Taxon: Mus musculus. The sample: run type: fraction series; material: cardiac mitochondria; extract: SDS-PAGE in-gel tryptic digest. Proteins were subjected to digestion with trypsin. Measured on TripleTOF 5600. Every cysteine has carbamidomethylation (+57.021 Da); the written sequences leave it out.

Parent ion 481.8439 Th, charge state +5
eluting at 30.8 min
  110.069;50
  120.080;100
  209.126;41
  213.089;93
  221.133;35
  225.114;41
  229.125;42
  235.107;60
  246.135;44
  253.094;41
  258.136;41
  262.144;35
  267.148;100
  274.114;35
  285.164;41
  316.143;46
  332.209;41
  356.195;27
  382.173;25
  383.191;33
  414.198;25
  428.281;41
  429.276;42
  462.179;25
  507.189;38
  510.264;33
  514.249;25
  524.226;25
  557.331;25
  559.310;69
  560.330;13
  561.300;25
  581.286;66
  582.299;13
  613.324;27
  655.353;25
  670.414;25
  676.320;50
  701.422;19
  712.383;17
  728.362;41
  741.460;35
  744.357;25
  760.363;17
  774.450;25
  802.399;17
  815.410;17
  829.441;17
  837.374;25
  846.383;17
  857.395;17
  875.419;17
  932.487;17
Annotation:
613.324	y5
932.487	y16^2
414.198	b5
655.353	b7
802.399	b8
110.069	imm(H)
120.080	imm(F)
First choice: GGAEVQIFAPDVPQM[Oxidation]HVIDHTK
ID confidence: 0.60